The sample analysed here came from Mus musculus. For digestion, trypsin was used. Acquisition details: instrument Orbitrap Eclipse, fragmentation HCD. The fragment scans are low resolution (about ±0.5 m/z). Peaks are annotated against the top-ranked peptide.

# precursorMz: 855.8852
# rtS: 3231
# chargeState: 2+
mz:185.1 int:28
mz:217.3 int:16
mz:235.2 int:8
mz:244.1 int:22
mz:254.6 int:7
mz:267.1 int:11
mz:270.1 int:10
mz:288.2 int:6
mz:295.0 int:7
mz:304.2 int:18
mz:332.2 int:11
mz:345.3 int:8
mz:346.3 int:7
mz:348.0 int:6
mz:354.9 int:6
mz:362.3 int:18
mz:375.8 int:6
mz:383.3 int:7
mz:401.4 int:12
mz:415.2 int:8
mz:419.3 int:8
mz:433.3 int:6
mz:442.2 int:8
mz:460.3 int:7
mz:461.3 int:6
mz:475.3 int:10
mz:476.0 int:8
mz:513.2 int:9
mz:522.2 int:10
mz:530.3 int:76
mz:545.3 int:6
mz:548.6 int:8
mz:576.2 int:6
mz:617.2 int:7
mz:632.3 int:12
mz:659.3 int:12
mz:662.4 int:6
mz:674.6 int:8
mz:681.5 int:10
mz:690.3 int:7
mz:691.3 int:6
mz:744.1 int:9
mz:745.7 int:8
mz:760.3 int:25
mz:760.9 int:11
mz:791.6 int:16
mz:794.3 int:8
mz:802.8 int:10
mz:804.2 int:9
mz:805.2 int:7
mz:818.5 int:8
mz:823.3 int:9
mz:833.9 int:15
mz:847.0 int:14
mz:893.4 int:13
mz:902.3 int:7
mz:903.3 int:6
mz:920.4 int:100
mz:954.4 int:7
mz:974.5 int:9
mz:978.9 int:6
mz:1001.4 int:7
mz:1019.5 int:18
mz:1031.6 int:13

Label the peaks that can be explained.
- 185.1: b2
- 304.2: y2 or a3
- 332.2: b3
- 401.4: b4-H2O
- 415.2: y3-H2O
- 419.3: b4
- 433.3: y3
- 513.2: y4-NH3
- 530.3: y4
- 659.3: y5
- 681.5: y12-H2O^2
- 690.3: y12^2
- 760.3: y6
- 847.0: p-H2O^2
- 902.3: y7-H2O
- 920.4: y7
- 1001.4: y8-H2O
- 1019.5: y8

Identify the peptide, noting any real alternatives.
ALFSESGVC(cam)TEPEER
Estimated confidence: secure

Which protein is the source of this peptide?
Uncharacterized protein FLJ45252 homolog (Q6PIU9), residues 84 to 98; the same sequence is also encoded elsewhere (other genes: 1).

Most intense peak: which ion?
The peak at m/z 920.4 is y7: the last 7 residues (CTEPEER), charge 1+.